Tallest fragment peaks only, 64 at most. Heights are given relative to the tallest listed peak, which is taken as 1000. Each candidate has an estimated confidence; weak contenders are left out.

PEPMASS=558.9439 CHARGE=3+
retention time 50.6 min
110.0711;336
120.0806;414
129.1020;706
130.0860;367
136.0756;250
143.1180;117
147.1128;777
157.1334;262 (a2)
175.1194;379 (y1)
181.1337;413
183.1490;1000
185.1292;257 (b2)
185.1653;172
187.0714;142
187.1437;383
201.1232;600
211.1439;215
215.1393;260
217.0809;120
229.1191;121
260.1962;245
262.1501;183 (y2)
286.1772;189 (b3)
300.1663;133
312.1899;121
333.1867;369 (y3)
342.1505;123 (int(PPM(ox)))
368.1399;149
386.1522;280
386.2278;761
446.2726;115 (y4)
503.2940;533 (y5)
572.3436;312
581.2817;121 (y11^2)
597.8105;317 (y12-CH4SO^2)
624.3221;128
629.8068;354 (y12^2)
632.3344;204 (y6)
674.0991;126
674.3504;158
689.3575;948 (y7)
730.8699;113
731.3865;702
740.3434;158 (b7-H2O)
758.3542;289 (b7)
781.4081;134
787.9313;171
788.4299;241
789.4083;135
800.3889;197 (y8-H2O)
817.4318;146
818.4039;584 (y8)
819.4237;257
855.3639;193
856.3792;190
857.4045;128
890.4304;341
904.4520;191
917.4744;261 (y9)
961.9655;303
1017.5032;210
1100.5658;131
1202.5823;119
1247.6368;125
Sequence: LATMPPM(ox)VEGEGLASR, probability 98%
Monoisotopic mass: 1673.8117 Da | Mass error: -1.1 ppm | Explained intensity: 32% | Backbone bonds with an ion: 13 of 15 | Precursor neutral mass: 1673.810 Da

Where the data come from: The study covers Homo sapiens and Mus musculus. Mouse cerebellum lysed in 8 M urea, in-solution trypsin digestion, label-free nLC-ESI-MS/MS on Orbitrap Exploris 480; sacsin immunoprecipitation eluates from differentiated SH-SY5Y cells analysed on Q Exactive HF. Sample conditions: strain: C57BL/6; material: cerebellum; genotype: wild type; extract: whole tissue lysate (8 M urea); method: Orbitrap Exploris 480. Proteolysis: trypsin. Which fragmentation method? HCD.